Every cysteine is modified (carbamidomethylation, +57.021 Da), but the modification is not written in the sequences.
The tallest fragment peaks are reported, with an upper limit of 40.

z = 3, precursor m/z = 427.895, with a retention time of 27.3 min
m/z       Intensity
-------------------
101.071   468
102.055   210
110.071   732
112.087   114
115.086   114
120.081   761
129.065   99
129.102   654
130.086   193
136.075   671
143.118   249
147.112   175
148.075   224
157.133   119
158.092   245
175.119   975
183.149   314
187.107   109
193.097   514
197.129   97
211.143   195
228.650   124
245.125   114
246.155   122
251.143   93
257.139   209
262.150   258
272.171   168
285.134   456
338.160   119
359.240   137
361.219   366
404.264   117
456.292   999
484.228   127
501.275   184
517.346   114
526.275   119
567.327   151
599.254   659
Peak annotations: 456.29: y4, 175.12: y1, 120.08: immonium F, 110.07: immonium H, 599.25: b6, 101.07: immonium Q, 285.13: b2, 183.15: internal PL-28, 158.09: y1-17, 257.14: a2, 211.14: internal PL, 567.33: y5-17, 359.24: y3, 484.23: b5, 228.65: y4^2, 246.16: y2, 338.16: b3-18, 112.09: immonium R-17, 129.07: internal AG
Shortlist:
#1 HFAGADVQPLAR (99%)
Mods: none
Protein match: Histone-binding protein RBBP4-like N-terminal domain-containing protein (PTTT1_LOCUS15055, A0A8J9T9W0)
Protein positions: 400-411
Observed mass: 1280.663 Da
Residues the ladder does not order: H1-F2, A3-A5, V7-Q8

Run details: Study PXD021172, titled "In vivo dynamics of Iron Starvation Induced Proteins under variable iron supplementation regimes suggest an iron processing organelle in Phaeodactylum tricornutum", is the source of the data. Organism: Phaeodactylum tricornutum. Conditions of this sample: material: cells. Proteolytic enzyme: trypsin. Recorded on Q Exactive Plus.